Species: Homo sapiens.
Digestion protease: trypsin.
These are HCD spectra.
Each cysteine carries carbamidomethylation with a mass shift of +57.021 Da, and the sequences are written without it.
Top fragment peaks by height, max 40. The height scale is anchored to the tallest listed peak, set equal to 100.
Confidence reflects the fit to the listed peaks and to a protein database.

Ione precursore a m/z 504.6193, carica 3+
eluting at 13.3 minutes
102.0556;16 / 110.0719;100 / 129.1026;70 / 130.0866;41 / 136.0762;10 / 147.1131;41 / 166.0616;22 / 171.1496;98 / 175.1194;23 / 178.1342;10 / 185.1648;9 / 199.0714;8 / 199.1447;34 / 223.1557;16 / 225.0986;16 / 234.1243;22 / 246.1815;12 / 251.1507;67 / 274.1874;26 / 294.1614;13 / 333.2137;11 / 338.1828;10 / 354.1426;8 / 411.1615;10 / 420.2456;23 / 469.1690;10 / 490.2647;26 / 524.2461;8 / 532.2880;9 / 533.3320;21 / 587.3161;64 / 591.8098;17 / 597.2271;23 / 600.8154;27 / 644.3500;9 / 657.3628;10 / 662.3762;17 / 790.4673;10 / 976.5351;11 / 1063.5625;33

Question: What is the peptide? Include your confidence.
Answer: VVLHSADKELSSVK
Probability: 0.99
Runners-up: none in contention

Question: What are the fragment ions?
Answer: 102.0556 = imm(E), 110.0719 = imm(H), 129.1026 = y1-H2O, 130.0866 = y1-NH3, 147.1131 = y1, 171.1496 = a2, 199.1447 = b2, 223.1557 = internal-LH-CO, 225.0986 = internal-HS, 246.1815 = y2, 251.1507 = internal-LH, 333.2137 = y3, 338.1828 = internal-LHS, 411.1615 = internal-HSAD, 420.2456 = y4, 490.2647 = b9++, 532.2880 = y10++, 533.3320 = y5, 591.8098 = y11-H2O++, 600.8154 = y11++, 657.3628 = y12++, 662.3762 = y6, 790.4673 = y7, 976.5351 = y9, 1063.5625 = y10